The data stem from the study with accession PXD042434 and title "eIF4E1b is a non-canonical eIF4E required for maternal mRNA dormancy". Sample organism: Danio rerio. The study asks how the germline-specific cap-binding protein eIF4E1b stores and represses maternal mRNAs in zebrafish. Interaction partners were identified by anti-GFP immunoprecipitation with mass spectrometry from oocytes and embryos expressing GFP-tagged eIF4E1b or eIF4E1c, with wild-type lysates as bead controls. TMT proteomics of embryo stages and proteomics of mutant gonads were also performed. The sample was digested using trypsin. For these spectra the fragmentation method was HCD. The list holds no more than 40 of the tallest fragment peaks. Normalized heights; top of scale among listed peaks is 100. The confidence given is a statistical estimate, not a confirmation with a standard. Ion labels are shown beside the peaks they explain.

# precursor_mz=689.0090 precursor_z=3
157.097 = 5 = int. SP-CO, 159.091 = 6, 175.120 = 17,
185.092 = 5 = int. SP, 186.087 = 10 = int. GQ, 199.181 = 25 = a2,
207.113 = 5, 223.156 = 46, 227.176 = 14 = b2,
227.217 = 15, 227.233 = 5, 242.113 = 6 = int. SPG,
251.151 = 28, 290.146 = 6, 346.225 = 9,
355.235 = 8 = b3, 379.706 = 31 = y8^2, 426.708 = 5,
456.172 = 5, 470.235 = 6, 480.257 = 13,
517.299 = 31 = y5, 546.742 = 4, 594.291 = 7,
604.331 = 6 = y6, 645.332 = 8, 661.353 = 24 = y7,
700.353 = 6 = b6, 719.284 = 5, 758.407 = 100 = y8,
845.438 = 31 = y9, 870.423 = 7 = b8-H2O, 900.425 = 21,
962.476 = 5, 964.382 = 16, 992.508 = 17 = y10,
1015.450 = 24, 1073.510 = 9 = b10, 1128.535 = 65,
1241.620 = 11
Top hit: LLQTEDSTGQFSPGSPSSVK (confidence 90%)
Elemental formula: C88H141N23O34; Calculated mass: 2064.0011 Da; Protein match: Uncharacterized protein zgc:173837 (zgc:173837, A0A8M9Q6F4); Position in protein: 956-975; Species: Danio rerio; Measured neutral mass: 2064.005 Da; Stretches of unproven order: T4-D6, S7-Q10, P16-K20